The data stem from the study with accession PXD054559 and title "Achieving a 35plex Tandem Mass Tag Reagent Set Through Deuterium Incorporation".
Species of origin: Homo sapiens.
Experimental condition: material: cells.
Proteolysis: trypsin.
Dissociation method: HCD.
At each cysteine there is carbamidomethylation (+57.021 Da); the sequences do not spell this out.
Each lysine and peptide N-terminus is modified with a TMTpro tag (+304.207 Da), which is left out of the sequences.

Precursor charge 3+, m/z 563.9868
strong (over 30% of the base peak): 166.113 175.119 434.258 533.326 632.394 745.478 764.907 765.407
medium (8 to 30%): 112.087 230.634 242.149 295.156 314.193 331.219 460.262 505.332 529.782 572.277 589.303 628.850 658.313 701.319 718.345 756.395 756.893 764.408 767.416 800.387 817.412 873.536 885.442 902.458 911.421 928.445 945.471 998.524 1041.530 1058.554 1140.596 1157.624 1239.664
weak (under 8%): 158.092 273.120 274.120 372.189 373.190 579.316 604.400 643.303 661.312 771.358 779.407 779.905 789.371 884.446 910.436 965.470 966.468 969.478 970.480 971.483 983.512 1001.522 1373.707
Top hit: EVVLQVEEERR
Match confidence: secure, 99%
Mods: only the fixed ones
Theoretical neutral mass: 1688.9382 Da
Precursor error: +0.2 ppm
Matched intensity: 66%
Bonds covered: 10 of 10
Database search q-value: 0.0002
Source protein: Myosin-14 (MYH14, Q7Z406)
Location: 1870-1880
Measured neutral mass: 1688.939 Da
Stretches of unproven order: none
Peaks accounted for: 632.394 [b3]; 175.119 [y1]; 533.326 [b2]; 166.113 [y2++]; 434.258 [b1]; 745.478 [b4]; 928.445 [y7-NH3]; 1041.530 [y8-NH3]; 701.319 [y5-NH3]; 800.387 [y6-NH3]; 628.850 [y10++]; 331.219 [y2]; 112.087 [R-NH3 immonium]; 817.412 [y6]; 1140.596 [y9-NH3]; 230.634 [y3++]; 873.536 [b5]; 945.471 [y7]; 1058.554 [y8]; 589.303 [y4]; 718.345 [y5]; 295.156 [y4++]; 460.262 [y3]; 242.149 [internal-LQ]; 1157.624 [y9]; 529.782 [y8++]; 572.277 [y4-NH3]; 1239.664 [y10-NH3]; 314.193 [y2-NH3]; 505.332 [a2]; 604.400 [a3]; 579.316 [y9++]; 158.092 [y1-NH3]